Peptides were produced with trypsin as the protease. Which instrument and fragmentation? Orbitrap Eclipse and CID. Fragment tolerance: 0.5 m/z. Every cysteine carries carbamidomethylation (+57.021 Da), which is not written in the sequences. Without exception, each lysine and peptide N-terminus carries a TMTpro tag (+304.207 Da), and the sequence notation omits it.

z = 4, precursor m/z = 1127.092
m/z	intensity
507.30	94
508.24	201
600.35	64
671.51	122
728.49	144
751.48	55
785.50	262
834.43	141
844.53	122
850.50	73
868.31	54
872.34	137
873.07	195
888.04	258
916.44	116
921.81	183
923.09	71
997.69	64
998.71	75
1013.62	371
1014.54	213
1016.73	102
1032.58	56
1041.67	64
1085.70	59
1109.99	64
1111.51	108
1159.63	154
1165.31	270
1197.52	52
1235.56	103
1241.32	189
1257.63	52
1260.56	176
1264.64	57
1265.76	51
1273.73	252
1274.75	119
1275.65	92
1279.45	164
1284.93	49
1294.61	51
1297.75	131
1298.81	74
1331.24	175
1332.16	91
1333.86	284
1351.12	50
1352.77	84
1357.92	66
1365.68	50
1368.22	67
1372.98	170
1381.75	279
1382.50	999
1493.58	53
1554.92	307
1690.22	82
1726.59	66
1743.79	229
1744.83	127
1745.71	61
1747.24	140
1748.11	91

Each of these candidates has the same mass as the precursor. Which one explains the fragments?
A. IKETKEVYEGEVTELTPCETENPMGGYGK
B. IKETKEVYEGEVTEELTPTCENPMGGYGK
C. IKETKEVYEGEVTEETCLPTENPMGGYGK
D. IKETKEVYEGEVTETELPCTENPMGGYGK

IKETKEVYEGEVTELTPCETENPMGGYGK, labeled A. Counting the matched b and y ions gives 27 for A, 19 for B, 20 for C and 20 for D.

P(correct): 0.99
Annotated peaks:
- 507.30: y7++
- 508.24: y2
- 671.51: y3
- 728.49: y4
- 785.50: y5
- 888.04: b15+++
- 916.44: y6
- 921.81: b16+++
- 923.09: y14++
- 1013.62: y7
- 1014.54: y7 isotope
- 1085.70: y17-H2O++
- 1165.31: b22+++
- 1241.32: b24+++
- 1331.24: b15++
- 1352.77: b28+++
- 1372.98: b16-H2O++
- 1381.75: b16++
- 1690.22: b21++
- 1743.79: y13
- 1744.83: y13 isotope
- 1747.24: b22++